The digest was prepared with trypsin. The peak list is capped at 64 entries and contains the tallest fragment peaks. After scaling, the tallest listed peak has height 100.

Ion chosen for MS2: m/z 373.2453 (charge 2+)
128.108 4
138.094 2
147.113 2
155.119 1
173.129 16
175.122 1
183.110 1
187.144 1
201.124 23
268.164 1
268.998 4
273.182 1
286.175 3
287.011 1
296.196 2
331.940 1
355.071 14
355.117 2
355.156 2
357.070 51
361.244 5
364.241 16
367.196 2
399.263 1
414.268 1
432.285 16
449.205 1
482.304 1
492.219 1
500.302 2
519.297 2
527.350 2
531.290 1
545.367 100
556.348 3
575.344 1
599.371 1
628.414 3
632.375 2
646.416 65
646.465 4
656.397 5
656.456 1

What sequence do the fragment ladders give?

A neutral mass of 744.476 Da follows from the precursor at m/z 373.2453 with charge 2+.

The y ions, taken from the C-terminus, build up from water plus a proton (19.018):
y1 147.113: +128.095 = K
y3 361.244: +214.131 = possibly L/I + T
y4 432.285: +71.041 = A
y5 545.367: +113.082 = L/I
y6 646.416: +101.049 = T
Gap from the last y ion to MH+: 99.07 = V

b fragments, read from the N-terminus, starting with one proton (1.007):
b2 201.124: +200.117 = possibly L/I + S, or T + V
b ion 599.371: +398.247 = a gap, left open
Difference between MH+ less water and the last b ion: 128.10 = K

Partial sequence: VTLA[214.131]K. L stands for leucine or isoleucine, which have the same mass.

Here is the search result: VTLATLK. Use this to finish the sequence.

The gap of 214.131 is TL, calculated 214.132.
Peptide mass: 744.475 Da (calculated).

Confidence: very strong
Labelled peaks: 147.113 y1+, 173.129 a2+, 183.110 b2-H2O+, 201.124 b2+, 268.164 int TLA-H2O, 273.182 y5++, 286.175 int TLA, 296.196 b3-H2O+, 361.244 y3+, 364.241 precursor-H2O++, 399.263 int LATL, 414.268 y4-H2O+, 432.285 y4+, 527.350 y5-H2O+, 545.367 y5+, 599.371 b6+, 628.414 y6-H2O+, 646.416 y6+